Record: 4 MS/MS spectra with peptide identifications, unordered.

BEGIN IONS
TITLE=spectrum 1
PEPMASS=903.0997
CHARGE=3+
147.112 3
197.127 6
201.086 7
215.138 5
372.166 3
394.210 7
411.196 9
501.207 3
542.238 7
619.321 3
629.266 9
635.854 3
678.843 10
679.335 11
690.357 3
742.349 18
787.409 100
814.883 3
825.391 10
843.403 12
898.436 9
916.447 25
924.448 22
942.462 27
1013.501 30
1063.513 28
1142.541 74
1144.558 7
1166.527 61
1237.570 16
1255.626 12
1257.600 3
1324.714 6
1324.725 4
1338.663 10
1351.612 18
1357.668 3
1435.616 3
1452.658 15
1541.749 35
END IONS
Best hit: AYHEQLTVAEITNACFEPANQMVK
Assignment confidence: 0.99
Mods: none | Calculated monoisotopic mass: 2706.2782 Da
Labelled peaks: y1 = 147.112, internal LT-H2O = 197.127, internal AE = 201.086, internal LT = 215.138, b3 = 372.166, y7++ = 394.210, internal PANQ = 411.196, b4 = 501.207, internal PANQM = 542.238, y5 = 619.321, b5 = 629.266, b12++ = 678.843, y6 = 690.357, b6 = 742.349, y7 = 787.409, b7-H2O = 825.391, b7 = 843.403, y8-H2O = 898.436, y8 = 916.447, b8-H2O = 924.448, b8 = 942.462, b9 = 1013.501, y9 = 1063.513, b10 = 1142.541, y10 = 1166.527, y11 = 1237.570, b11 = 1255.626, b12-H2O = 1338.663, y12 = 1351.612, y13-NH3 = 1435.616, y13 = 1452.658, b14 = 1541.749

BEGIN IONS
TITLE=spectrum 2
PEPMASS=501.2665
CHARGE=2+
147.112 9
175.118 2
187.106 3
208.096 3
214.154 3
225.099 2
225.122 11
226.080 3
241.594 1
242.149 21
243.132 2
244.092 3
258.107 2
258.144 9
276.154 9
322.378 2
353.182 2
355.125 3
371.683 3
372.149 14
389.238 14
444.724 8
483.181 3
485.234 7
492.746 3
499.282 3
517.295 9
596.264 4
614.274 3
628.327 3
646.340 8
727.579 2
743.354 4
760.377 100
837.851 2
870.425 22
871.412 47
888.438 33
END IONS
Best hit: IQNEQLEK
Assignment confidence: 0.99
Mods: none | Calculated monoisotopic mass: 1000.5189 Da
Labelled peaks: y1 = 147.112, a2 = 214.154, b2-NH3 = 225.122, internal NE-H2O = 226.080, b2 = 242.149, internal LE = 243.132, internal NE = 244.092, internal EQ = 258.107, y2-H2O = 258.144, y2 = 276.154, internal QNE = 372.149, y3 = 389.238, y7++ = 444.724, b4 = 485.234, prec-NH3++ = 492.746, y4-H2O = 499.282, y4 = 517.295, b5-NH3 = 596.264, y5-H2O = 628.327, y5 = 646.340, y6-NH3 = 743.354, y6 = 760.377, y7-H2O = 870.425, y7-NH3 = 871.412, y7 = 888.438

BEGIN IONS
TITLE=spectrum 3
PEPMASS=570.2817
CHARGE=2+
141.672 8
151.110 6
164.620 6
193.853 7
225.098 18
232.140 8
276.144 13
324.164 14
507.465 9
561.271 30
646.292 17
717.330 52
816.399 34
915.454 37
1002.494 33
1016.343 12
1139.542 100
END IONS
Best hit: HSVVAGGGGGEGR
Assignment confidence: 0.99
Mods: none | Calculated monoisotopic mass: 1138.5479 Da
Labelled peaks: b2 = 225.098, y2 = 232.140, b3 = 324.164, prec-H2O++ = 561.271, y8 = 646.292, y9 = 717.330, y10 = 816.399, y11 = 915.454, y12 = 1002.494

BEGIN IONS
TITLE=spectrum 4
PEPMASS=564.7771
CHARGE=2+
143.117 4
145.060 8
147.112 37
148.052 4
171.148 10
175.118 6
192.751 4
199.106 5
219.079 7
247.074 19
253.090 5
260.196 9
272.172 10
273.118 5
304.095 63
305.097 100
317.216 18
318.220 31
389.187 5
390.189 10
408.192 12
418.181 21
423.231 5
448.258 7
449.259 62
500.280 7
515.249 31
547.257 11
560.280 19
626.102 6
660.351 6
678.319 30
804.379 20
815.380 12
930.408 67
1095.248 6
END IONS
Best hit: VVDHYENPR
Assignment confidence: 0.95
Mods: none | Calculated monoisotopic mass: 1127.5360 Da
Labelled peaks: a2 = 171.148, y1 = 175.118, y2 = 272.172, y6++ = 408.192, y4 = 515.249, y5 = 678.319, y6 = 815.380, y7 = 930.408

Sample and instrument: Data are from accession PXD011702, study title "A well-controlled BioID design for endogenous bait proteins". This sample is of Homo sapiens origin. Proteolysis was carried out with trypsin. Mass spectrometer: Q Exactive. Processing: isotope clusters collapsed and converted to charge 1; other peaks left as measured.